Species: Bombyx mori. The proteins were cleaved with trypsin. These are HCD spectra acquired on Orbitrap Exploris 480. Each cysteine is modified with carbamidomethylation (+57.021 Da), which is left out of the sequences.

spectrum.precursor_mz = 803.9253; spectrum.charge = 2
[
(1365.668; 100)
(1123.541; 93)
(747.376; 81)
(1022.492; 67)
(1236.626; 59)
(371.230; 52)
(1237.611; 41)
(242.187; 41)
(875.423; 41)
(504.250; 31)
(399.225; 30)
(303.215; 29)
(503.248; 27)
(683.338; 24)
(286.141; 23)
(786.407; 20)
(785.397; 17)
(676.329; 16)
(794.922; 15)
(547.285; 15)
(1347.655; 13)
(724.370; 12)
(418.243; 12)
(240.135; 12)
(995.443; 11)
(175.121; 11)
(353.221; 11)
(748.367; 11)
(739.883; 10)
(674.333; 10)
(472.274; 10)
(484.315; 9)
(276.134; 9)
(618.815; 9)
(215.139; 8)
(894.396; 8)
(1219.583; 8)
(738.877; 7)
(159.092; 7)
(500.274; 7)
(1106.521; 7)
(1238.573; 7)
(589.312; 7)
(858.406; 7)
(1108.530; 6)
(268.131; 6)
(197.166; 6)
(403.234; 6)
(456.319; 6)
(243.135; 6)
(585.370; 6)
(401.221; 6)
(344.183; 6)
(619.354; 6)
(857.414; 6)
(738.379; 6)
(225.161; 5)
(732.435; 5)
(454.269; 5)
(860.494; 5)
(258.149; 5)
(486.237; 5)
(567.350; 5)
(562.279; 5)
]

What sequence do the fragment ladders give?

Given a precursor m/z of 803.9253 and a charge of 2+, the neutral mass equals 1605.836 Da.

In the y series, reading runs from the C-terminus and begins at water plus a proton (19.018):
y2 303.215: +284.197 = possibly K + R
y3 418.243: +115.028 = D
y4 547.285: +129.042 = E
y5 676.329: +129.044 = E
y7 875.423: +199.094 = possibly A + Q
y8 1022.492: +147.069 = F
y9 1123.541: +101.049 = T
y10 1236.626: +113.085 = L/I
y11 1365.668: +129.042 = E
End of the y ladder to MH+: 241.18 = possibly K + L/I

b ions read from the N-terminal end; the starting point is a proton (1.007):
b2 242.187: +241.180 = possibly K + L/I
b3 371.230: +129.043 = E
b4 484.315: +113.085 = L/I
b6 732.435: +248.120 = possibly F + T
b7 860.494: +128.059 = Q

Between the cleavages of b 860.494 and y 676.329, by the precursor mass: 71.03 = A

Together the steps give (241.180 Da)ELTFQAEED(284.197 Da), with each open stretch written as its mass. Each L may be isoleucine.

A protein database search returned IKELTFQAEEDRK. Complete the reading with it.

IK accounts for the 241.180 gap (calc. 241.179).
RK accounts for the 284.197 gap (calc. 284.196).
Whole peptide: calculated 1605.836 Da, measured 1605.836.

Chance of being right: 0.99
Assignments: 303.215 y(2) | 418.243 y(3) | 547.285 y(4) | 676.329 y(5) | 875.423 y(7) | 1022.492 y(8) | 1123.541 y(9) | 562.279 y(9)²⁺ | 1236.626 y(10) | 618.815 y(10)²⁺ | 1365.668 y(11) | 683.338 y(11)²⁺ | 242.187 b(2) | 371.230 b(3) | 484.315 b(4) | 732.435 b(6) | 860.494 b(7) | 857.414 y(7)-H2O | 1106.521 y(9)-NH3 | 1347.655 y(11)-H2O | 674.333 y(11)-H2O²⁺ | 738.379 y(12)-H2O²⁺ | 738.877 y(12)-NH3²⁺ | 225.161 b(2)-NH3 | 353.221 b(3)-H2O | 567.350 b(5)-H2O | 456.319 a(4) | 794.922 prec-H2O²⁺ | 215.139 int(LT) | 243.135 int(EL) | 276.134 int(FQ) | 344.183 int(ELT)